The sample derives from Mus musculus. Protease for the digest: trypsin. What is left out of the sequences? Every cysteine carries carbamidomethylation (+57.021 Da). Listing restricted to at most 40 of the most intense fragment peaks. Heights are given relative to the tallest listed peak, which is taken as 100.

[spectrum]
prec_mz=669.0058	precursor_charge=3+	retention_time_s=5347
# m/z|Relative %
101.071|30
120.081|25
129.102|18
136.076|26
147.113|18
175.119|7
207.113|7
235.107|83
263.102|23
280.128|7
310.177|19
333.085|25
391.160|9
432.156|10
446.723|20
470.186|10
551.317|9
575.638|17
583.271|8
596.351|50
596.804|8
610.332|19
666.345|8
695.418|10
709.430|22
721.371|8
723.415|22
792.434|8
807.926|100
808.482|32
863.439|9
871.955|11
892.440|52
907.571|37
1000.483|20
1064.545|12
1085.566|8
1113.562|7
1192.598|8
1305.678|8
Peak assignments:
m/z 101.071: immonium Q
m/z 120.081: immonium F
m/z 129.102: y1-H2O
m/z 136.076: immonium Y
m/z 147.113: y1
m/z 235.107: a2
m/z 263.102: b2
m/z 310.177: y2
m/z 391.160: b3
m/z 446.723: y7^2
m/z 470.186: int(PEDQ)
m/z 551.317: y4
m/z 583.271: int(PEDQL)
m/z 596.804: b10-H2O^2
m/z 610.332: int(PVREQ)
m/z 666.345: y5
m/z 723.415: int(PVREQI)
m/z 807.926: y13^2
m/z 863.439: y14-NH3^2
m/z 871.955: y14^2
m/z 892.440: y7
m/z 1000.483: b8
m/z 1085.566: a9
m/z 1113.562: b9
Sequences that fit:
  DFQPVREQIPEDQLYK (prob. 0.99)
PTMs: none
Formula: C90H137N23O29
Monoisotopic mass: 2003.9953 Da
Intensity explained: 68%
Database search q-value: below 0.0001
Observed mass: 2003.996 Da